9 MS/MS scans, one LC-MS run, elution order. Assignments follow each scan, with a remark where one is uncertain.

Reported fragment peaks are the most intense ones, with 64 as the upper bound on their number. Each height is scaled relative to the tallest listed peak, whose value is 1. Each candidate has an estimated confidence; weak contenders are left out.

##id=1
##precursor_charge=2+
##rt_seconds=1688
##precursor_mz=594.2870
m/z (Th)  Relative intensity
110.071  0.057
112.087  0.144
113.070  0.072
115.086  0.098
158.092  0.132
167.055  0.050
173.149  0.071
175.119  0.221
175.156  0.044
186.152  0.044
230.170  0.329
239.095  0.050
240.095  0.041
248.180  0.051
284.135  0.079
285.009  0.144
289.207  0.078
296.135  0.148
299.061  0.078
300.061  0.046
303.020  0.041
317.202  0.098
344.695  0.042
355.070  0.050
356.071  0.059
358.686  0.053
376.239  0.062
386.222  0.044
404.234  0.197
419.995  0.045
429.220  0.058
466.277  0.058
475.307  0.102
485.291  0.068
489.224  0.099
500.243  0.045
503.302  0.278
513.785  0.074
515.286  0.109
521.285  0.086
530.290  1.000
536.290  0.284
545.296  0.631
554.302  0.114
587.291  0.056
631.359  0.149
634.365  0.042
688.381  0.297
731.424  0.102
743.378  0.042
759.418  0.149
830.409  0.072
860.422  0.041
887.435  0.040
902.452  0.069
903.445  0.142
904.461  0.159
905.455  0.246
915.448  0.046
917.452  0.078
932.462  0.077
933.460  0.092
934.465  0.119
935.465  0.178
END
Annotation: y1 +R at 175.12 | b1 +[TMT6plex]-S at 317.20 | b2 +S at 404.23 | b3 +V at 503.30 | b4 +Q at 631.36 | b5 +G at 688.38 | b6 +A at 759.42 | y1-NH3 at 158.09 | y6-H3PO4 at 587.29 | b2-H2O at 386.22 | b3-H2O at 485.29 | a1 at 289.21 | a2 at 376.24 | a3 at 475.31 | a6 at 731.42 | p-H3PO4(2+) at 545.30 | imm R-NH3 at 112.09 | tag ion at 230.17
Best candidate: [TMT6plex]-SSVQGASS[Phospho]R
Match probability: 0.80
Lower-ranked matches: [TMT6plex]-SSVQGAS[Phospho]SR - 0.20

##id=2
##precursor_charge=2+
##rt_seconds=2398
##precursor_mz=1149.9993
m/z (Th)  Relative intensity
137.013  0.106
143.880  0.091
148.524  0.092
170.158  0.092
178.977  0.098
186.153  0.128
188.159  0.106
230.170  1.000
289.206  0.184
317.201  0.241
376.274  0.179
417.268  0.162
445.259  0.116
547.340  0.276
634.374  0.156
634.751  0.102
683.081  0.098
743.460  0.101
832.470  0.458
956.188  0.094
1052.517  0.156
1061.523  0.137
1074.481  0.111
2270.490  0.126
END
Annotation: y1 +K[TMT6plex] at 376.27 | y4 +GGG at 547.34 | y5 +S at 634.37 | y7 +PT at 832.47 | b1 +[TMT6plex]-S at 317.20 | b2 +Q at 445.26 | b8-H3PO4 at 1074.48 | a1 at 289.21 | a2 at 417.27 | tag ion at 230.17
Best candidate: [TMT6plex]-SQSS[Phospho]DTEQQS[Phospho]PTSGGGK[TMT6plex]
Match probability: 0.40
Lower-ranked matches: [TMT6plex]-SQS[Phospho]SDTEQQS[Phospho]PTSGGGK[TMT6plex] - 0.35; [TMT6plex]-SQSSDT[Phospho]EQQS[Phospho]PTSGGGK[TMT6plex] - 0.10

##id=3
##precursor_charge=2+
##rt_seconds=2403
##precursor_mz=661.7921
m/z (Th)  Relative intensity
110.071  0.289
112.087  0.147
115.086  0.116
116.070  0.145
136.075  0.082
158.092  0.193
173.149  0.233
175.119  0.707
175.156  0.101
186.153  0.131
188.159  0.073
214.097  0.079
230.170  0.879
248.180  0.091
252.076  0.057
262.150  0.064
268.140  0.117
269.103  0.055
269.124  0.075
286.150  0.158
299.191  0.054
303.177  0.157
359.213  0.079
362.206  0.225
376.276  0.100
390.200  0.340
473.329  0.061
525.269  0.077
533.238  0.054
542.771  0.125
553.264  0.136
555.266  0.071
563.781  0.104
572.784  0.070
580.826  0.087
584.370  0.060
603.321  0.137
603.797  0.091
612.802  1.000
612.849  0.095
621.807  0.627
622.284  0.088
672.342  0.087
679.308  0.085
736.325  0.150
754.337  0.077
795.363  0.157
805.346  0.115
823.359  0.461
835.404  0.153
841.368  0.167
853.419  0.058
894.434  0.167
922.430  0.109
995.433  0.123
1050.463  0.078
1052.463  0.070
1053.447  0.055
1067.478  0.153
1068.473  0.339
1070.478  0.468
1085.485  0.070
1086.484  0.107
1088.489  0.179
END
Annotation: y1 +R at 175.12 | y2 +Q at 303.18 | y6 at 603.32 | b1 +[TMT6plex]-C[Carbamidomethyl] at 390.20 | b2 +Y at 553.26 | y1-NH3 at 158.09 | y2-NH3 at 286.15 | y7-H3PO4 at 672.34 | y8-H3PO4 at 835.40 | b3-H3PO4 at 622.28 | b4-H3PO4 at 679.31 | b5-H3PO4 at 736.33 | b6-H3PO4 at 823.36 | b7-H3PO4 at 922.43 | a1 at 362.21 | a2 at 525.27 | p-H3PO4(2+) at 612.80 | imm R-NH3 at 112.09 | imm Y at 136.08 | tag ion at 230.17
Best candidate: [TMT6plex]-C[Carbamidomethyl]YS[Phospho]GGSVQR
Match probability: 0.95
Theoretical neutral mass: 1321.5689 Da
Stretches of unproven order: G4-V7

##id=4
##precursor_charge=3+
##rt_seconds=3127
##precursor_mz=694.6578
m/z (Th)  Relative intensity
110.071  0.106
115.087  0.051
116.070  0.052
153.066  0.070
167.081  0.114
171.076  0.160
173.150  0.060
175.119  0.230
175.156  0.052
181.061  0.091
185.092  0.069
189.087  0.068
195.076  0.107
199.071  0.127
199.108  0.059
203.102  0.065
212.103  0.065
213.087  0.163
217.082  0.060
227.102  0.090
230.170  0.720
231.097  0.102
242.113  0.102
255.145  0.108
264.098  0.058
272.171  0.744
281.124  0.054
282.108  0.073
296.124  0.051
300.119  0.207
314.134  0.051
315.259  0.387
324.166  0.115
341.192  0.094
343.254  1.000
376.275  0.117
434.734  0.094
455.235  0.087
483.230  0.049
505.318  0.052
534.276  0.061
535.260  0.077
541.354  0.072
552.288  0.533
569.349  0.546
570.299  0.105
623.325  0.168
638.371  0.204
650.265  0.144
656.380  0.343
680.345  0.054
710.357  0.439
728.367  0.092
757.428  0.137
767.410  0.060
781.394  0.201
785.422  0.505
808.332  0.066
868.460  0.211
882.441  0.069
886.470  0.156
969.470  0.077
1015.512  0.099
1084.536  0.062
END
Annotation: y1 +R at 175.12 | y2 +P at 272.17 | y5 +PNS[Phospho] at 650.27 | y7 +SA at 808.33 | b1 +[TMT6plex]-I at 343.25 | b3 +PE at 569.35 | b4 +S at 656.38 | b5 +E at 785.42 | b6 +T at 886.47 | b7 +E at 1015.51 | y2-NH3 at 255.15 | y3-H3PO4 at 341.19 | y4-H3PO4 at 455.24 | y5-H3PO4 at 552.29 | y6-H3PO4 at 623.33 | y7-H3PO4 at 710.36 | y8-H3PO4 at 781.39 | y9-H3PO4 at 882.44 | y10-H3PO4 at 969.47 | b4-H2O at 638.37 | b5-H2O at 767.41 | b6-H2O at 868.46 | b8-H2O at 1084.54 | a1 at 315.26 | a3 at 541.35 | a5 at 757.43 | int ST-H2O at 171.08 | int ST at 189.09 | int ES-H2O at 199.07 | int PE-CO at 199.11 | int ET-CO at 203.10 | int PN at 212.10 | int ET-H2O at 213.09 | int ES at 217.08 | int PE at 227.10 | int ET at 231.10 | int PES-H2O at 296.12 | int PES at 314.13 | tag ion at 230.17
Best candidate: [TMT6plex]-IPESETESTASAPNS[Phospho]PR
Match probability: 0.99
Theoretical neutral mass: 2080.9517 Da
Stretches of unproven order: P2-E3, S8-A10, S11-A12, P13-S15

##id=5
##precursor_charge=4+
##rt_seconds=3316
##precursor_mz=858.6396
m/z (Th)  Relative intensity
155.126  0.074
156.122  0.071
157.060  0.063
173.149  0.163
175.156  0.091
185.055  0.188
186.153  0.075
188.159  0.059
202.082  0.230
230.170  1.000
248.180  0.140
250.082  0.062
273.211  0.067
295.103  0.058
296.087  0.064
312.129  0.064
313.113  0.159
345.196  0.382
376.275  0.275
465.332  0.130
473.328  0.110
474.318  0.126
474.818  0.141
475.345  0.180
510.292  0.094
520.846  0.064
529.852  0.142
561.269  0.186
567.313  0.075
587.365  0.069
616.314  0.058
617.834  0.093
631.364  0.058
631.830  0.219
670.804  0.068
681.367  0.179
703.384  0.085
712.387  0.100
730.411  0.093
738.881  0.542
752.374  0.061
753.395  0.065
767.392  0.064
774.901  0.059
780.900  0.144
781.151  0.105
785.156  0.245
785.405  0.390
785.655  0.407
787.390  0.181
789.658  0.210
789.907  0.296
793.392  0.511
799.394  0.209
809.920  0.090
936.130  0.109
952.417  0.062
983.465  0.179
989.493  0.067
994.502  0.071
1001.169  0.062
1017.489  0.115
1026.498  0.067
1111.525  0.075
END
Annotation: b3 +[TMT6plex]-ESD at 561.27 | b5(2+) +TK[TMT6plex] at 510.29 | b6(2+) +N at 567.31 | b7(2+) +E at 631.83 | b8(2+) +V at 681.37 | y2-H3PO4 at 202.08 | tag ion at 230.17
Best candidate: [TMT6plex]-ESDTK[TMT6plex]NEVNGTS[Phospho]EDIK[TMT6plex]SEGDTQS[Phospho]N
Match probability: 0.25
Lower-ranked matches: [TMT6plex]-ESDTK[TMT6plex]NEVNGTSEDIK[TMT6plex]S[Phospho]EGDTQS[Phospho]N - 0.25; [TMT6plex]-ESDTK[TMT6plex]NEVNGTSEDIK[TMT6plex]SEGDT[Phospho]QS[Phospho]N - 0.20; [TMT6plex]-ESDTK[TMT6plex]NEVNGT[Phospho]SEDIK[TMT6plex]SEGDTQS[Phospho]N - 0.15

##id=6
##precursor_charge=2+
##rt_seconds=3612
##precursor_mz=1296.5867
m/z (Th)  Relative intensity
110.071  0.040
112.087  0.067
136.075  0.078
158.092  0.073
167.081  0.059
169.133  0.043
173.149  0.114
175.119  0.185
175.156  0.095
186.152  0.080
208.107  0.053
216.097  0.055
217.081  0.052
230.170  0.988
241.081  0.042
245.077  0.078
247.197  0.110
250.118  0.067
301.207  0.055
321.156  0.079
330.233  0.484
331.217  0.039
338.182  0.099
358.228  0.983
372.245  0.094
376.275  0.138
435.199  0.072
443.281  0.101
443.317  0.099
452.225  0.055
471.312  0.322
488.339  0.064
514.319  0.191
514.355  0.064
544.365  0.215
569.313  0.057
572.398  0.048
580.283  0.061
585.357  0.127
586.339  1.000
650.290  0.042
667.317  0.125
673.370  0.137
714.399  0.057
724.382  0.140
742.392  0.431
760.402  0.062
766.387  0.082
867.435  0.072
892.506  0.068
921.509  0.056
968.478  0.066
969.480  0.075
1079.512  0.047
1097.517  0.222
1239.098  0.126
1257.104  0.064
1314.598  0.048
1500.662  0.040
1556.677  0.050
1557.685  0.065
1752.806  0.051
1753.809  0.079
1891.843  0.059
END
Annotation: y1 +R at 175.12 | y2 +Y at 338.18 | y3 +N at 452.23 | y4 +Q at 580.28 | y5 +S at 667.32 | y6 +V at 766.39 | y7 +T at 867.44 | y8 +T at 968.48 | y9 +E at 1097.52 | y14 at 1556.68 | y16 +PV at 1752.81 | b1 +[TMT6plex]-Q at 358.23 | b2 +I at 471.31 | b3 +D at 586.34 | b4 +S at 673.37 | y1-NH3 at 158.09 | y2-NH3 at 321.16 | y3-NH3 at 435.20 | y5-NH3 at 650.29 | y9-H2O at 1079.51 | b3-NH3 at 569.31 | b5-H3PO4 at 742.39 | a1 at 330.23 | a2 at 443.32 | int SQ at 216.10 | int TD at 217.08 | int DE at 245.08 | imm R-NH3 at 112.09 | imm Y at 136.08 | tag ion at 230.17 | y8 isotope at 969.48 | y14 isotope at 1557.69 | y16 isotope at 1753.81
Best candidate: [TMT6plex]-QIDSS[Phospho]PVGGETDETTVSQNYR
Match probability: 0.98
Theoretical neutral mass: 2591.1591 Da
Stretches of unproven order: P6-V7, G8-D12

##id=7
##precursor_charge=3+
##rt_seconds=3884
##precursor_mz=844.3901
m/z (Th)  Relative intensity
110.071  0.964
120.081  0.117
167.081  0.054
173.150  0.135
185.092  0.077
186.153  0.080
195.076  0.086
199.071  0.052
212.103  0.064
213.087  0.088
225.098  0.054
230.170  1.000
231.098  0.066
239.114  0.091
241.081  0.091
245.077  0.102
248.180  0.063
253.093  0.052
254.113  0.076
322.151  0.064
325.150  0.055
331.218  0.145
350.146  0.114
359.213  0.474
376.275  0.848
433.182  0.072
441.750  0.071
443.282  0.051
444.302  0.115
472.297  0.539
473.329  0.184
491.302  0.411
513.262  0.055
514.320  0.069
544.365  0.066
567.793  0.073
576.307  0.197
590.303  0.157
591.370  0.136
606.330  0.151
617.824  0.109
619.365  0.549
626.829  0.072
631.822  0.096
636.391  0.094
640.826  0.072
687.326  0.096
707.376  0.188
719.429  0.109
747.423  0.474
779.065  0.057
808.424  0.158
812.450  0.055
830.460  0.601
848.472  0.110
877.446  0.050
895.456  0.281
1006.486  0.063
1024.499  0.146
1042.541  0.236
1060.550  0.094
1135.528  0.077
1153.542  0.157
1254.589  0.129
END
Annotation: y1 +K[TMT6plex] at 376.28 | y2 +D at 491.30 | y3 +D at 606.33 | y4 +T at 707.38 | y5 +T at 808.42 | y6 +S at 895.46 | y7 +E at 1024.50 | y8 +E at 1153.54 | y9 +T at 1254.59 | b1 +[TMT6plex]-E at 359.21 | b2 +L at 472.30 | b3 +F at 619.37 | b4 +Q at 747.42 | y6-H2O at 877.45 | y7-H2O at 1006.49 | y8-H2O at 1135.53 | y10-H2O(2+) at 687.33 | b5-H3PO4 at 830.46 | b7-H3PO4 at 1042.54 | b8-H3PO4(2+) at 590.30 | b9-H3PO4(2+) at 640.83 | a1 at 331.22 | a2 at 444.30 | a3 at 591.37 | a4 at 719.43 | int PD-CO at 185.09 | int PD at 213.09 | int DH-CO at 225.10 | int TE at 231.10 | int HT at 239.11 | int DH at 253.09 | int PDH at 350.15 | imm H at 110.07 | imm F at 120.08 | tag ion at 230.17
Best candidate: [TMT6plex]-ELFQT[Phospho]PDHTEESTTDDK[TMT6plex]
Match probability: 0.85
Lower-ranked matches: [TMT6plex]-ELFQTPDHT[Phospho]EESTTDDK[TMT6plex] - 0.15
Theoretical neutral mass: 2530.1518 Da
Stretches of unproven order: T5-H8

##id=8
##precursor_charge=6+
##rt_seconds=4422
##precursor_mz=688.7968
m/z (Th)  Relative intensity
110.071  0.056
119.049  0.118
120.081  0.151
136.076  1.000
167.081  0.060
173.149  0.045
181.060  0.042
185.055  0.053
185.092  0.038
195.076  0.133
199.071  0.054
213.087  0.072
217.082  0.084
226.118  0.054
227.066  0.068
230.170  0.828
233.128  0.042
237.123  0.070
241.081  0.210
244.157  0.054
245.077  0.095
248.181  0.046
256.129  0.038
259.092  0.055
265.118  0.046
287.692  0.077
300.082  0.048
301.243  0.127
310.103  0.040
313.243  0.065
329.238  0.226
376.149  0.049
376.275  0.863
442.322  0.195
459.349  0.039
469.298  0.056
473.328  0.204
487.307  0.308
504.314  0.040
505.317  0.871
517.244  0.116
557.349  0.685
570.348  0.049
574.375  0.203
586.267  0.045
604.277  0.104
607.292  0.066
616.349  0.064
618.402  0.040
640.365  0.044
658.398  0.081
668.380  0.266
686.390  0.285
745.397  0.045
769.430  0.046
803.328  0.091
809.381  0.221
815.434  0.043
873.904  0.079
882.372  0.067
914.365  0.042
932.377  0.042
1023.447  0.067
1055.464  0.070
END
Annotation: y1 +K[TMT6plex] at 376.28 | y2 +E at 505.32 | y3 +Y at 668.38 | y4 +T at 769.43 | b1 +[TMT6plex]-V at 329.24 | b2 +L at 442.32 | b3 +D at 557.35 | b4 +E at 686.39 | b5 +E at 815.43 | y2-H2O at 487.31 | y2-H2O(2+) at 244.16 | b12-H3PO4(2+) at 809.38 | b13-H3PO4(2+) at 873.90 | a1 at 301.24 | a4 at 658.40 | int DT-H2O at 199.07 | int DT at 217.08 | int DE-H2O at 227.07 | int TY-CO at 237.12 | int EE-H2O at 241.08 | int DE at 245.08 | int EE at 259.09 | int TY at 265.12 | int EK[TMT6plex]E at 616.35 | int EK[TMT6plex]EE at 745.40 | imm F at 120.08 | imm Y at 136.08 | tag ion at 230.17
Best candidate: [TMT6plex]-VLDEEGS[Phospho]EREFDEDS[Phospho]DEK[TMT6plex]EEEEDTYEK[TMT6plex]
Match probability: 0.85
Theoretical neutral mass: 4126.7437 Da
Stretches of unproven order: G6-D23

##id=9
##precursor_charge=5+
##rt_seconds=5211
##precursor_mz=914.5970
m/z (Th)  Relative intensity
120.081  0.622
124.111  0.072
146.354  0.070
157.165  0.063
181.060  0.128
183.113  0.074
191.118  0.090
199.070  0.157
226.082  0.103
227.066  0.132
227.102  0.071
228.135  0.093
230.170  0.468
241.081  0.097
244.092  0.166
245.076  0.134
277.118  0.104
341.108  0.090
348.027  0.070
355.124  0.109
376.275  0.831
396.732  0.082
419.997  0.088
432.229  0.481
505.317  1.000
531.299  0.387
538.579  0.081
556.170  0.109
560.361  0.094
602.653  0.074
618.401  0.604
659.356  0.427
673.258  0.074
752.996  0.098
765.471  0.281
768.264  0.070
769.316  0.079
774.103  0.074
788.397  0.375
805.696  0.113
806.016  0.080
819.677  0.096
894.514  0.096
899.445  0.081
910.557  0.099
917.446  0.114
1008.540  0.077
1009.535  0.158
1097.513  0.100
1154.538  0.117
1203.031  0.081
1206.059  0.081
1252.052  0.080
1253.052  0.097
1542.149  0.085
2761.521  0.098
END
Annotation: y1 +K[TMT6plex] at 376.28 | y2 +E at 505.32 | y3 +L at 618.40 | y4 +F at 765.47 | y5 +E at 894.51 | y6 +D at 1009.54 | b2 +[TMT6plex]-SD at 432.23 | b3 +V at 531.30 | b4 +Q at 659.36 | b5 +E at 788.40 | b6 +E at 917.45 | int NE-H2O at 226.08 | int ED-H2O at 227.07 | int VQ at 228.14 | int NE at 244.09 | int ED at 245.08 | int FE at 277.12 | imm F at 120.08 | tag ion at 230.17
Best candidate: [TMT6plex]-SDVQEES[Phospho]EGS[Phospho]DTDDNK[TMT6plex]DSAAFEDNEVQDEFLEK[TMT6plex]
Match probability: 0.30
Lower-ranked matches: [TMT6plex]-SDVQEES[Phospho]EGSDTDDNK[TMT6plex]DS[Phospho]AAFEDNEVQDEFLEK[TMT6plex] - 0.25; [TMT6plex]-SDVQEES[Phospho]EGSDT[Phospho]DDNK[TMT6plex]DSAAFEDNEVQDEFLEK[TMT6plex] - 0.20; [TMT6plex]-SDVQEESEGS[Phospho]DTDDNK[TMT6plex]DS[Phospho]AAFEDNEVQDEFLEK[TMT6plex] - 0.05

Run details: Sampled organism(s): Homo sapiens. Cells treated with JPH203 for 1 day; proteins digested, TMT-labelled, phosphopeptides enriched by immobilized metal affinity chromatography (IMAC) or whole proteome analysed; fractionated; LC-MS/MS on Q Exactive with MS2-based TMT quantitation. enzyme=trypsin. Acquisition was done on Q Exactive.